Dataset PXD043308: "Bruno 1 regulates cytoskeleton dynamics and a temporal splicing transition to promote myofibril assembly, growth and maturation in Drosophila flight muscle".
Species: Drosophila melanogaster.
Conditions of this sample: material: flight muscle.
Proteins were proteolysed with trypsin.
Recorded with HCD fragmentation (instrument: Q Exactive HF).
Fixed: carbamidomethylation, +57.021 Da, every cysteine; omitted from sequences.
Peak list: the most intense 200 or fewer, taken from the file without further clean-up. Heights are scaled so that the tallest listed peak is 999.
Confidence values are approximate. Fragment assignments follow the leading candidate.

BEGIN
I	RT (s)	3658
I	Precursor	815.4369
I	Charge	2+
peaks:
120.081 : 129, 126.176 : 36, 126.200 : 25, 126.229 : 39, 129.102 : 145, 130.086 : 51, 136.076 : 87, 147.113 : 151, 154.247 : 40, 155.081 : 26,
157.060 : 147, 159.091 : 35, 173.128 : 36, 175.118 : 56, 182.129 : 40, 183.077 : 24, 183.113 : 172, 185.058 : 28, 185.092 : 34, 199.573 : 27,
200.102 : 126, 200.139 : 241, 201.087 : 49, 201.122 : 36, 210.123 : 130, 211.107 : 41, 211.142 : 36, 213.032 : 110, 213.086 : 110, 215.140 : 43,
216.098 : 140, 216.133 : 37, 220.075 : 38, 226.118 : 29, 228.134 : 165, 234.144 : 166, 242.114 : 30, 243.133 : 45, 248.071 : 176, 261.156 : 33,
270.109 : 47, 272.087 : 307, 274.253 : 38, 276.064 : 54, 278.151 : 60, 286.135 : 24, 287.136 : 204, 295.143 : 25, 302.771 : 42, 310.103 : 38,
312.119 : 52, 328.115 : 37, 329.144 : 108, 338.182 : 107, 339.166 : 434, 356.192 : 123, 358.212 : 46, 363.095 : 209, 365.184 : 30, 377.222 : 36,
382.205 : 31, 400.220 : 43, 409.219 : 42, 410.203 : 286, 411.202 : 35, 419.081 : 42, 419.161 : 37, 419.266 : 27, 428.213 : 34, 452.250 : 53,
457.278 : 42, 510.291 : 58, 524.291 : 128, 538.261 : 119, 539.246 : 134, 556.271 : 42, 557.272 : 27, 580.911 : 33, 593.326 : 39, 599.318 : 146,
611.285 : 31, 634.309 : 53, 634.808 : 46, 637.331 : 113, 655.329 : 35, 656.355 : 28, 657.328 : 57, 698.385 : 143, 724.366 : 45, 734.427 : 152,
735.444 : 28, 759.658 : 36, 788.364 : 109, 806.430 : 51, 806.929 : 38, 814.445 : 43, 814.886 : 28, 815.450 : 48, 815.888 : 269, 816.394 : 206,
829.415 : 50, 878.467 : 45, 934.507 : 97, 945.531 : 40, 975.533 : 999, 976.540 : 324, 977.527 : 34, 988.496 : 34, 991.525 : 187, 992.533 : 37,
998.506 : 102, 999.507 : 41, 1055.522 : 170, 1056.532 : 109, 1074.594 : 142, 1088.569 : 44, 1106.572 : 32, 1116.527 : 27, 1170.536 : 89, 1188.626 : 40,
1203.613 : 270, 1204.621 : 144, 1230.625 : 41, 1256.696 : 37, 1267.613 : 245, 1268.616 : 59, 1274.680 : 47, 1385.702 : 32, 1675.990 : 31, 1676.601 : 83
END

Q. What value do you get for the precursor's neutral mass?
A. First m/z − 1.00728, then × 2: 1628.859 Da.

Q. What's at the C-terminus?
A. Lysine [K].

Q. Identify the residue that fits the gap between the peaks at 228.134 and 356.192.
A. A residue mass of 128.059, that of glutamine (Q), matches the observed gap of 128.058.

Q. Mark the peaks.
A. Imm-F = 120.081 | y1-H2O = 129.102 | y1-NH3 = 130.086 | y1 = 147.113 | int PG = 155.081 | int AE-H2O = 183.077 | int SP = 185.092 | int QA = 200.102 | a2 = 200.139 | int AE = 201.087 | b2-H2O = 210.123 | b2-NH3 = 211.107 | int PI = 211.142 | b2 = 228.134 | int PGS = 242.114 | y2 = 278.151 | int QAE = 329.144 | b3-H2O = 338.182 | b3-NH3 = 339.166 | b3 = 356.192 | int PIF = 358.212 | y3 = 377.222 | b4-H2O = 409.219 | b4-NH3 = 410.203 | b4-NH3 isotope = 411.202 | int VQAE = 428.213 | int PGSPI = 452.250 | int PIFV = 457.278 | y4 = 524.291 | b5-H2O = 538.261 | b5-NH3 = 539.246 | b5 = 556.271 | b5 isotope = 557.272 | y11-H2O 2+ = 593.326 | int PGSPIF = 599.318 | b6-H2O = 637.331 | y6 = 734.427 | precursor-H2O 2+ = 806.430 | precursor-H2O 2+ isotope = 806.929 | y9 = 975.533 | y9 isotope = 976.540 | y10 = 1074.594 | b11-H2O = 1088.569 | b11 = 1106.572 | y12 = 1274.680 | y13-NH3 = 1385.702

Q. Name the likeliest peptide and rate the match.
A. QVQAEVPGSPIFVMK, near certain
Likely co-fragmented peptide: SCDPDGPLMM[Oxidation]YISK [z=2] - y2 = 234.144 | b2 = 248.071 | b3 = 363.095 | y4 = 510.291 | y5 = 657.328 | y6 = 788.364 | y8 = 998.506 | y9 = 1055.522